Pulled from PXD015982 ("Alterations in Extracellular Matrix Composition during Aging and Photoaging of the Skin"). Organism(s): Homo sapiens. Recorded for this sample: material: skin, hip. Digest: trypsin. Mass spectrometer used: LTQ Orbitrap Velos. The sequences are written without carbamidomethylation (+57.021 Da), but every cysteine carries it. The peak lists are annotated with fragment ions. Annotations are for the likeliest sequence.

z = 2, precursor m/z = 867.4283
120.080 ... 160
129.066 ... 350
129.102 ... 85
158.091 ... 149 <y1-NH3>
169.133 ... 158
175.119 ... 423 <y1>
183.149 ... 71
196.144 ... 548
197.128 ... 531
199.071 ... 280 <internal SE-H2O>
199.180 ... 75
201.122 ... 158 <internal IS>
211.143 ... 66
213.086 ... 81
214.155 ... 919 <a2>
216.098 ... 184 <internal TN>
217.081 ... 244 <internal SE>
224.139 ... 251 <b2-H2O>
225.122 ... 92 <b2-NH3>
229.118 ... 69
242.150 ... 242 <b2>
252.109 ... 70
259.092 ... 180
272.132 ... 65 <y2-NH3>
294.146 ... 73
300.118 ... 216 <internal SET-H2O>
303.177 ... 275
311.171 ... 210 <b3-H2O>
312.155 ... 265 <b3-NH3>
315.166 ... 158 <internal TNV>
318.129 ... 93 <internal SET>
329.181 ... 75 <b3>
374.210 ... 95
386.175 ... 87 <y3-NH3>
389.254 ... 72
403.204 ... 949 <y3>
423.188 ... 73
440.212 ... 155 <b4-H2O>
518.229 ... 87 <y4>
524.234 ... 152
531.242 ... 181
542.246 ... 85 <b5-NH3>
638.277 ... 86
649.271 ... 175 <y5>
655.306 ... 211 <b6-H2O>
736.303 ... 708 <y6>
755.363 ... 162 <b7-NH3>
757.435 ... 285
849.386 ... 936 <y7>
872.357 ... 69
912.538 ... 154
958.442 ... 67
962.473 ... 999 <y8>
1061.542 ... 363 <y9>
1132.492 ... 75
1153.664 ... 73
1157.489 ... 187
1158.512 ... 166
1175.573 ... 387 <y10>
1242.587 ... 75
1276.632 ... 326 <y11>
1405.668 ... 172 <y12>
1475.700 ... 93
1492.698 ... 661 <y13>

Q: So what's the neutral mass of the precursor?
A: Using (m/z − 1.00728) × 2, the mass is 1732.842 Da.

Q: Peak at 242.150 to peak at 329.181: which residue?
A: The interval measures 87.031 and matches serine (S), residue mass 87.032.

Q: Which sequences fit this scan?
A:
  QISETNVILSMDNNR (near certain, 99%)

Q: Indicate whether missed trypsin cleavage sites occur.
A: Zero.

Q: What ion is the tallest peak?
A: Peak at m/z 962.473, assigned y8: the last 8 residues (ILSMDNNR), charge 1+.

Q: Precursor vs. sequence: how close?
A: Against the calculated m/z of 867.4280, the error is +0.4 ppm.

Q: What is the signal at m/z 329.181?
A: At m/z 329.181: b3, corresponding to the first 3 residues (QIS), charge 1+.